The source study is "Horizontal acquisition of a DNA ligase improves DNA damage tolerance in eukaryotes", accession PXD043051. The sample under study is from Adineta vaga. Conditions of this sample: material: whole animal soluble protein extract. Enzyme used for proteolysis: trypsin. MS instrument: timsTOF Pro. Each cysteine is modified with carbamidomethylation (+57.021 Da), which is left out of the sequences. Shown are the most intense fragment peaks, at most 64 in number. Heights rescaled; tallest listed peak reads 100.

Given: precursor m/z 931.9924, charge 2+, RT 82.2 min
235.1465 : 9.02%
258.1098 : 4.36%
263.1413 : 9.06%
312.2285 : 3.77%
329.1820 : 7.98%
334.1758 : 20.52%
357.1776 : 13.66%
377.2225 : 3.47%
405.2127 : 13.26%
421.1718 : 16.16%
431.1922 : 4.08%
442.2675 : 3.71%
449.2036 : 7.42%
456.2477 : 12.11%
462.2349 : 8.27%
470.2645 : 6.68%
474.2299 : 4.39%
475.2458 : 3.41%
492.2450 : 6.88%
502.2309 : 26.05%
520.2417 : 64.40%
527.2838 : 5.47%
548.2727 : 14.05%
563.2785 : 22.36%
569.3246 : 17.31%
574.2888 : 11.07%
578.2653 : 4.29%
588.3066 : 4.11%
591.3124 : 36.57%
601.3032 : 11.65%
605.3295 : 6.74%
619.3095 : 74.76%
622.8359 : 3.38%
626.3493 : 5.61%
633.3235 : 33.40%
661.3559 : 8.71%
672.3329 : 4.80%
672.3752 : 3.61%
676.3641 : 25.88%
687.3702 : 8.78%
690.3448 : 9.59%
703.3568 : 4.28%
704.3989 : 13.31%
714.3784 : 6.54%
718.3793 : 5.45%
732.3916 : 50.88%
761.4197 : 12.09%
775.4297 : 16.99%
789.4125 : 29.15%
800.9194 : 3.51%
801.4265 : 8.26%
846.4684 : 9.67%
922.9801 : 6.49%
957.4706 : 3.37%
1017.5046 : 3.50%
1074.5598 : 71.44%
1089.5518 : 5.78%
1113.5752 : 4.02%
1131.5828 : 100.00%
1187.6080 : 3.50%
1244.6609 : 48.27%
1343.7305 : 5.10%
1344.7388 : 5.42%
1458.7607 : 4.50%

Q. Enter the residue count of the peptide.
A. Number of residues: 18.

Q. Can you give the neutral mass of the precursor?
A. Using (m/z − 1.00728) × 2, the mass is 1861.970 Da.

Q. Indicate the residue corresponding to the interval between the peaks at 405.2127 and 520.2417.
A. Taking the difference yields 115.0290, in agreement with aspartate (D), residue mass 115.0269.

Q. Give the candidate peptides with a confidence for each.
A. VYAADVLGPMAVITTADR (very high)

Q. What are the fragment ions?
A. a2 = 235.1465 | int AAD = 258.1098 | b2 = 263.1413 | b3 = 334.1758 | int AADV = 357.1776 | b4 = 405.2127 | int YAAD = 421.1718 | y4 = 462.2349 | a5 = 492.2450 | b5-H2O = 502.2309 | b5 = 520.2417 | y5 = 563.2785 | a6 = 591.3124 | b6-H2O = 601.3032 | b6 = 619.3095 | y12(2+) = 622.8359 | y13(2+) = 672.3752 | y6 = 676.3641 | a7 = 704.3989 | b7-H2O = 714.3784 | b7 = 732.3916 | a8 = 761.4197 | y7 = 775.4297 | b8 = 789.4125 | y16(2+) = 800.9194 | y8 = 846.4684 | parent-H2O(2+) = 922.9801 | b10 = 1017.5046 | y10 = 1074.5598 | y11-H2O = 1113.5752 | y11 = 1131.5828 | b12 = 1187.6080 | y12 = 1244.6609 | y13 = 1343.7305 | y13+i = 1344.7388 | y14 = 1458.7607